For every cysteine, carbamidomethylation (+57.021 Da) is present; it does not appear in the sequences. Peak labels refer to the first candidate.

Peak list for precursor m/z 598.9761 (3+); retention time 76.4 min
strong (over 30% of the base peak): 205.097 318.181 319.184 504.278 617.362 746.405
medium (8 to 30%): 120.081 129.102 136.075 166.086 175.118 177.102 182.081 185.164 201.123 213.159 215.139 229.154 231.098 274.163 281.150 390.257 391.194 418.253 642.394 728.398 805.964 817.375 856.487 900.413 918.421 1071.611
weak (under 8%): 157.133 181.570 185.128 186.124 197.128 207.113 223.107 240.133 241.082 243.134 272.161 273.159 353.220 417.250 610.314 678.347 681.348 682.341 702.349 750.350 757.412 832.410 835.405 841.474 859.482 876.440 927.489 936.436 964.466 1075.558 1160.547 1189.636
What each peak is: [(175.12, "y1 +R"), (391.19, "y3 +TD"), (504.28, "y4 +I"), (617.36, "y5 +I"), (746.41, "y6 +E"), (859.48, "y7 +I"), (1075.56, "y9 +DT"), (936.44, "b8"), (728.40, "y6-H2O"), (841.47, "y7-H2O"), (241.08, "b2-H2O"), (702.35, "b6-H2O"), (817.38, "b7-H2O"), (918.42, "b8-H2O"), (1160.55, "b10-H2O"), (231.10, "a2"), (136.08, "imm(Y)")]
Interpretation: EEYGKIDTIEIITDR 0.99
Molecular formula: C78H127N19O29 | Calculated monoisotopic mass: 1793.9047 Da | Share of listed intensity explained: 31% | Bond coverage: 7 of 14 | Source protein: Heterogeneous nuclear ribonucleoproteins A2/B1 (HNRNPA2B1, P22626) | Residues: 133-147 | Cleavage: one end was not made by the enzyme

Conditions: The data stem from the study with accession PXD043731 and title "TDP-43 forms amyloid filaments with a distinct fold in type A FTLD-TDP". Taxonomy: Homo sapiens. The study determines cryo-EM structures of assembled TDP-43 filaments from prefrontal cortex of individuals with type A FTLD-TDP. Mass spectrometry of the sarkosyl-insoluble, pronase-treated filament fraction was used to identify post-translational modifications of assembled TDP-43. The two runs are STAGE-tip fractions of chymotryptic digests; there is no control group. The peptides come from proteins digested with chymotrypsin. Tandem mass spectra were obtained on Orbitrap Eclipse by means of HCD fragmentation.